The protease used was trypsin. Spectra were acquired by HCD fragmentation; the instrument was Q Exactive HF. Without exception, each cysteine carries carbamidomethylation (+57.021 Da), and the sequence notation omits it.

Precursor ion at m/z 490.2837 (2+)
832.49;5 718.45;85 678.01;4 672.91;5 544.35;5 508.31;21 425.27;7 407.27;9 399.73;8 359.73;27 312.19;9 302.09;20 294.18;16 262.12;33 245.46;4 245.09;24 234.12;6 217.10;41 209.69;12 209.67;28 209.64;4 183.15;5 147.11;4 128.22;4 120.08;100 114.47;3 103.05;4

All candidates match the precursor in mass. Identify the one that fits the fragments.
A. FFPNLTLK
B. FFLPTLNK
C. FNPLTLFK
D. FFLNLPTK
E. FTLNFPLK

Choice C (FNPLTLFK). Matched b and y ions: 2 for A, 2 for B, 8 for C, 2 for D and 2 for E.

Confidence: 99%
What each peak is: 147.11 [y1], 294.18 [y2], 407.27 [y3], 508.31 [y4], 718.45 [y6], 359.73 [y6²⁺], 832.49 [y7], 262.12 [b2], 245.09 [b2-NH3], 234.12 [a2], 425.27 [internal-PLTL], 120.08 [immonium F]